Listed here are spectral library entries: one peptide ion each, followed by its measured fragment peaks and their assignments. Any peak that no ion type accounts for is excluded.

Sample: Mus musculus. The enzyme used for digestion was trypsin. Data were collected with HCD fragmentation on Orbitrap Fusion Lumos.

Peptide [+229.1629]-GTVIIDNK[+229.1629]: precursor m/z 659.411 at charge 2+
230.170; 999 = intact tag
287.192; 162 = b1+
360.245; 135 = a2+
376.276; 331 = y1+
388.240; 373 = b2+
459.313; 238 = a3+
469.298; 55 = b3-H2O+
473.292; 80 = y2-NH3+
487.308; 649 = b3+
490.319; 857 = y2+
572.397; 121 = a4+
600.393; 741 = b4+
605.346; 362 = y3+
650.404; 129 = p-H2O++
650.897; 80 = p-NH3++
713.477; 274 = b5+
718.430; 428 = y4+
828.503; 729 = b6+
831.515; 298 = y5+
930.582; 134 = y6+
942.543; 122 = b7+
1031.630; 110 = y7+
Confidence: 0.99

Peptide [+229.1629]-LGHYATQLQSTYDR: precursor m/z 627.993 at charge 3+
136.076; 769 = immonium Y
175.119; 299 = y1+
230.114; 69 = int(TQ)
230.170; 167 = intact tag
269.171; 261 = b3++
273.120; 50 = y2-NH3+
343.254; 82 = b1+
350.703; 198 = b4++
386.221; 168 = b5++
400.276; 324 = b2+
427.740; 253 = b6-H2O++
453.210; 55 = y3+
509.340; 248 = a3+
537.335; 999 = b3+
554.257; 61 = y4+
641.289; 268 = y5+
672.403; 72 = a4+
700.398; 132 = b4+
751.337; 51 = y6-H2O+
752.323; 123 = y6-NH3+
769.347; 232 = y6+
771.434; 97 = b5+
854.472; 62 = b6-H2O+
872.483; 42 = b6+
882.431; 220 = y7+
883.433; 222 = y7+ M+1
993.464; 95 = y8-NH3+
1010.489; 95 = y8+
1111.536; 118 = y9+
1182.574; 50 = y10+
Confidence: 0.99

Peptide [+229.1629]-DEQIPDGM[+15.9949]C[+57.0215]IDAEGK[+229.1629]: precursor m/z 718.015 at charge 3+
133.043; 45 = immonium C(cam)
213.087; 42 = int(PD)
230.170; 152 = intact tag
270.109; 151 = int(PDG)
345.197; 65 = b1+
376.276; 105 = y1+
389.149; 51 = int(C[+57.0215]ID)
417.144; 98 = int(PDGM[+15.9949])
433.298; 480 = y2+
446.245; 40 = a2+
474.240; 167 = b2+
544.330; 37 = y3-H2O+
562.340; 266 = y3+
574.304; 149 = a3+
577.175; 36 = int(PDGM[+15.9949]C[+57.0215])
602.299; 932 = b3+
633.378; 330 = y4+
687.388; 289 = a4+
715.383; 999 = b4+
730.393; 50 = y5-H2O+
748.404; 626 = y5+
861.488; 107 = y6+
927.462; 162 = b6+
984.484; 173 = b7+
1021.519; 86 = y7+
1067.521; 49 = b8-CH4SO+
1131.519; 67 = b8+
Confidence: 0.99

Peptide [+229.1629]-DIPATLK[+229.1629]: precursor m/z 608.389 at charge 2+
230.170; 371 = intact tag
345.198; 999 = b1+
376.276; 246 = y1+
430.287; 97 = a2+
458.282; 137 = b2+
489.360; 46 = y2+
590.408; 61 = y3+
758.498; 183 = y5+
Confidence: 0.99